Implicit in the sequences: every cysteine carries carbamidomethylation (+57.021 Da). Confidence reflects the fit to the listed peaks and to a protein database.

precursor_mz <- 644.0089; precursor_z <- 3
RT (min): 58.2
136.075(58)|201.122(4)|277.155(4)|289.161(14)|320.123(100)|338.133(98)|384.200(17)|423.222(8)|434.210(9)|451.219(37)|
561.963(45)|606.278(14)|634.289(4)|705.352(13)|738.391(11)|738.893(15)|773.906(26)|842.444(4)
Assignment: VFHAGTALKDGKVTTN[Deamidated]GGR 90%
Formula: C83H136N26O27
Calculated mass: 1929.0068 Da
Mass error: -1.0 ppm
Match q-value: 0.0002
Identified fragments: 289.161 -> y3, 606.278 -> y6, 705.352 -> y7, 738.391 -> y15^2, 773.906 -> y16^2, 842.444 -> y17^2, 561.963 -> y17^3, 384.200 -> b3, 738.893 -> y15^2 isotope

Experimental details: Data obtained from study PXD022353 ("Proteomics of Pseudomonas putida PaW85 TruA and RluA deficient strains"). The origin of the sample is Pseudomonas putida KT2440. Conditions of this sample: strain: PaW85 (KT2440 isogenic); material: whole cells; genotype: rluA deletion; medium: M9 glucose + casamino acids; time: mid-log phase. Proteolysis was carried out with trypsin. Instrument for these spectra: LTQ Orbitrap XL.